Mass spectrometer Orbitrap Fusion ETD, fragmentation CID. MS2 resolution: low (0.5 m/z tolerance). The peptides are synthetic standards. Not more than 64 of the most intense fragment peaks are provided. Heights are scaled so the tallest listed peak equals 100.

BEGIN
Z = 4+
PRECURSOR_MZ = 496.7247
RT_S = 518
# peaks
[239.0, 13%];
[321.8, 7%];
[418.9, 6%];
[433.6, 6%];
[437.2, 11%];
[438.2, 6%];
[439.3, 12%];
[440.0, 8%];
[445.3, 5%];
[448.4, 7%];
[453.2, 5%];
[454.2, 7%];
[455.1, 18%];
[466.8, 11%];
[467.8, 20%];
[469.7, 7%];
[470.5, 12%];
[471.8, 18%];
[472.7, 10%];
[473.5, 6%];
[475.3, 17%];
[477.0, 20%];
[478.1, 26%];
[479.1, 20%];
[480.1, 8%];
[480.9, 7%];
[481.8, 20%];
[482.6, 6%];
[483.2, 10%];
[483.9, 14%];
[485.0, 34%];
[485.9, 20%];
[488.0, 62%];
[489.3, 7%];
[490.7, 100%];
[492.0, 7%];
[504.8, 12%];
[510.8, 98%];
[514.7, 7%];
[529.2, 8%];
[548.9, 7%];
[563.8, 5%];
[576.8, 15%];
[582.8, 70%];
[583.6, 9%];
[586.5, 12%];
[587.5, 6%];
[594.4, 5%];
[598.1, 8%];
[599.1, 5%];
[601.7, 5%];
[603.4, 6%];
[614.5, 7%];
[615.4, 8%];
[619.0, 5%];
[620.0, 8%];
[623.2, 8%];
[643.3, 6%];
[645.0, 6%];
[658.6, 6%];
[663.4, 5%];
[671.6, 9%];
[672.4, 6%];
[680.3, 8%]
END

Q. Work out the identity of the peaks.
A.
* 239.0 = b2
* 437.2 = b4-H2O
* 455.1 = b4
* 467.8 = y11+++
* 488.0 = b8++
* 510.8 = y12+++
* 529.2 = y4
* 582.8 = y14+++

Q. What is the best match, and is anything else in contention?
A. THTDERPHAC[Carbamidomethyl]HLC[Carbamidomethyl]GHR
Confidence: near certain, 98%
Also possible: none

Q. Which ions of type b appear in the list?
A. b2, b4 and b8.